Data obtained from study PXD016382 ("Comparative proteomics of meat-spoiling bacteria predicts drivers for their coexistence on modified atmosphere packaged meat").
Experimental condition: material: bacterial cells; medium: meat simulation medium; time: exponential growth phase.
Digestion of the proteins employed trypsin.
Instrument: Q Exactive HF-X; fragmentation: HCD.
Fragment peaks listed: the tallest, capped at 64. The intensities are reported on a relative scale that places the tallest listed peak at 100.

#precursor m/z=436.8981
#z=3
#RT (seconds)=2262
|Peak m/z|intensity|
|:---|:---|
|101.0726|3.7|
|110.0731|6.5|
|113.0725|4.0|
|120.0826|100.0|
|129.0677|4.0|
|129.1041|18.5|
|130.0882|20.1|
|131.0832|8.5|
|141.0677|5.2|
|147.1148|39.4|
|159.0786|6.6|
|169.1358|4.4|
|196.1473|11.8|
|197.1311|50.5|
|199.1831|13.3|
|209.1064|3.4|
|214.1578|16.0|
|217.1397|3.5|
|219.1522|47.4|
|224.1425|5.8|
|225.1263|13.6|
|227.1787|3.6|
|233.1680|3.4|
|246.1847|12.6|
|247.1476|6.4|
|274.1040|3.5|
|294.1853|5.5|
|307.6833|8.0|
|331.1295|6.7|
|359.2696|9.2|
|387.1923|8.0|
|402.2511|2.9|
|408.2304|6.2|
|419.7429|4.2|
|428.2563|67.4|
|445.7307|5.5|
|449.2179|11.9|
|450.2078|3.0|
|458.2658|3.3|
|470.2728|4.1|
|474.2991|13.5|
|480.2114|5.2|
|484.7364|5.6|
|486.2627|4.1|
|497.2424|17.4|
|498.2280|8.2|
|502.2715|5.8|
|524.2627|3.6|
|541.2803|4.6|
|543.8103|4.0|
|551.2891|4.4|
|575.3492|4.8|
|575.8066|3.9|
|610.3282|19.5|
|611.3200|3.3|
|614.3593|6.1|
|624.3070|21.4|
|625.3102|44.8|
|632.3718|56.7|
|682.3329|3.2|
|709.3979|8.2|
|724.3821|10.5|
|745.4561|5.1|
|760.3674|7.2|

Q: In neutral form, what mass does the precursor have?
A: 1307.672 Da, which is the difference m/z − 1.00728 multiplied by 3.

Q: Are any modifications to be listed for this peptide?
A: Yes, this peptide carries oxidation on M8.

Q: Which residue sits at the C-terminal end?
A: Residue: lysine (K).

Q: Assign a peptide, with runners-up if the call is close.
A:
- GTFLDRPM[Oxidation]IDK	98%

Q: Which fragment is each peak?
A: 120.0826 [F immonium] | 147.1148 [y1] | 130.0882 [y1-NH3] | 129.1041 [y1-H2O] | 131.0832 [a2] | 159.0786 [b2] | 502.2715 [y8 2+] | 445.7307 [y7 2+] | 141.0677 [b2-H2O] | 470.2728 [y8-CH4SO 2+] | 543.8103 [y9-CH4SO 2+] | 575.8066 [y9 2+] | 458.2658 [y4-CH4SO]
Further peaks fit a co-eluting peptide: QLGTDLVK (2+, m/z 437.26): 246.1847 [y2] | 359.2696 [y3] | 474.2991 [y4] | 575.3492 [y5] | 632.3718 [y6] | 745.4561 [y7]